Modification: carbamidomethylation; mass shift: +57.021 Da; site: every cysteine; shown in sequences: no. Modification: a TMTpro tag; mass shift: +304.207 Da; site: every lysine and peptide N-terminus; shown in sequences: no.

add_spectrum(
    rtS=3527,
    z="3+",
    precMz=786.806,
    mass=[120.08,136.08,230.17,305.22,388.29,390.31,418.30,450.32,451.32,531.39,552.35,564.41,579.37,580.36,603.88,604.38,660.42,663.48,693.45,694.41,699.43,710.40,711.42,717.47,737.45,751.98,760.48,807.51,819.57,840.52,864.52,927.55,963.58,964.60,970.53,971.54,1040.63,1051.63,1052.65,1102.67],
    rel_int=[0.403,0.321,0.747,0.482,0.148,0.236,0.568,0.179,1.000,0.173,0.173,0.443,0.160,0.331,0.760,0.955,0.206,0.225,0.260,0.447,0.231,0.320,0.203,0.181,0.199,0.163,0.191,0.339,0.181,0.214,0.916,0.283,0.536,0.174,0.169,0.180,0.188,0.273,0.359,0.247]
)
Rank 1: FEILGVVGEGAYGVVLK
Conf.: confident, 99%
Chemical formula: C99[13C]14H182N20[15N]4O29
Monoisotopic mass: 2357.3856 Da
Bond coverage: 8 of 16
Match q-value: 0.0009
Organism: Mus musculus
Neutral mass: 2357.396 Da
Order taken from the database: F1-I3, V7-Y12, G13-V14
Interpreted peaks: y1 at 451.32 | b5 at 864.52 | b6 at 963.58 | cleaved tag at 305.22 | b3 at 694.41 | y2 at 564.41 | imm F at 120.08 | b4 at 807.51 | imm Y at 136.08 | y3 at 663.48 | y5 at 819.57
Probably mixed in: ILKEDILSFLEK (3+), giving y2 at 580.36 | y3 at 693.45 | y4 at 840.52 | y5 at 927.55 | y6 at 1040.63

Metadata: The biological source of the sample is Mus musculus. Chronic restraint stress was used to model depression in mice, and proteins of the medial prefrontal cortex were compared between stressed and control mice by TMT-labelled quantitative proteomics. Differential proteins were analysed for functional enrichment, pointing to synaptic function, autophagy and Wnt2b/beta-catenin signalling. Digestion was done with trypsin. Acquisition instrument: Orbitrap Fusion Lumos.